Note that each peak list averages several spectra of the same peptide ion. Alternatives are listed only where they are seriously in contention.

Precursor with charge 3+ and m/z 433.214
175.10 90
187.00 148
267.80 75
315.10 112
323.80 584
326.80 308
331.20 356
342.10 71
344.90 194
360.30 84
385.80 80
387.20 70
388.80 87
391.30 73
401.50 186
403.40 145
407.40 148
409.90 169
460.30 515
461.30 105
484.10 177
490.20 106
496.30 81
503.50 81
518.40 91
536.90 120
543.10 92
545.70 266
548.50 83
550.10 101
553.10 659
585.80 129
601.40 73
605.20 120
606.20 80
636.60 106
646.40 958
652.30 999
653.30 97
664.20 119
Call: HVSDNVWEGVR (very strong)
Chemical formula: C56H84N18O18; Cleavages seen: 5 of 10; Source protein: Cardiolipin synthase (CMP-forming) / mitochondrial hydrolase fusion protein (crd1, O13899); Residues the ladder does not order: H1-N5, G9-V10
Peaks accounted for: y(1) = 175.10, y(3) = 331.20, y(4) = 460.30, y(5) = 646.40, y(5)++ = 323.80, b(5) = 553.10, b(6) = 652.30, b(6)++ = 326.80, b(8)++ = 484.10, y(4) 13C = 461.30, b(6) 13C = 653.30

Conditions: This sample is of Schizosaccharomyces pombe origin. Fragmentation method: CID. Expect fragment mass errors of up to 0.5 m/z.